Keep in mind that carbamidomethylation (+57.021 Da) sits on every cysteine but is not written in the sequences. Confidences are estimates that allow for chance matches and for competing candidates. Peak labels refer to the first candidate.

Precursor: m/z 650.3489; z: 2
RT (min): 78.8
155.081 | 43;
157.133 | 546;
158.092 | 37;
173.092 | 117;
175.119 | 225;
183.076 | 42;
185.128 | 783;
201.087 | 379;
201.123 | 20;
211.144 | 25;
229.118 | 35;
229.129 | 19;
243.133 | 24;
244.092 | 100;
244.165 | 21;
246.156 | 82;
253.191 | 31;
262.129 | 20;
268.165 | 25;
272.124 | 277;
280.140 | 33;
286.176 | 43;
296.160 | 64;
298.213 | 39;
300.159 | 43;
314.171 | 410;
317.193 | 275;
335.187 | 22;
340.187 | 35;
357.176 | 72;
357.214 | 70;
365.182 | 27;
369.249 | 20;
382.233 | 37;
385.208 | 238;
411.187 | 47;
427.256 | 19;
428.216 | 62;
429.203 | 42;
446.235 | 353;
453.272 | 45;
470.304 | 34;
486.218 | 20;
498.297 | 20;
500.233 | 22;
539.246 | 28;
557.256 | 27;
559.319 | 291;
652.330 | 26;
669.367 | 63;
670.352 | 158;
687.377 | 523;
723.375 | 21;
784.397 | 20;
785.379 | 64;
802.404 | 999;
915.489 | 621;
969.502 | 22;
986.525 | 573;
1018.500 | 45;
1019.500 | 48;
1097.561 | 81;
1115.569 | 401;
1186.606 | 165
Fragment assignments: 175.119 is y1, 246.156 is y2, 317.193 is y3, 446.235 is y4, 559.319 is y5, 687.377 is y6, 802.404 is y7, 915.489 is y8, 986.525 is y9, 1115.569 is y10, 1186.606 is y11, 185.128 is b2, 314.171 is b3, 385.208 is b4, 498.297 is b5, 158.092 is y1-NH3, 229.129 is y2-NH3, 669.367 is y6-H2O, 670.352 is y6-NH3, 335.187 is y6-H2O 2+, 784.397 is y7-H2O, 785.379 is y7-NH3, 969.502 is y9-NH3, 1097.561 is y10-H2O, 296.160 is b3-H2O, 157.133 is a2, 286.176 is a3, 357.214 is a4, 173.092 is int AE-CO, 183.076 is int AE-H2O, 201.087 is int AE, 201.123 is int LD-CO, 229.118 is int LD, 243.133 is int IE, 244.092 is int DQ, 272.124 is int AEA, 357.176 is int LDQ, 428.216 is int ALDQ, 486.218 is int DQIE
Peptide candidates:
1) LAEALDQIEAAR [99%]
Calculated mass: 1298.6830 Da
Precursor error: +0.2 ppm
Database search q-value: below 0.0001
Protein match: OmpA domain protein (SPO3171, Q5LNN2)
Location: 279-290
Neutral mass: 1298.683 Da
Residues the ladder does not order: none

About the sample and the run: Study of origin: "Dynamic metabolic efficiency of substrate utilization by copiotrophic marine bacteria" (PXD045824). Species listed for the study: Alteromonas macleodii and Ruegeria pomeroyi DSS-3. The sample: strain: DSS-3; material: cells; medium: glucose + acetate. The digesting enzyme was trypsin. Data were collected on Orbitrap Fusion.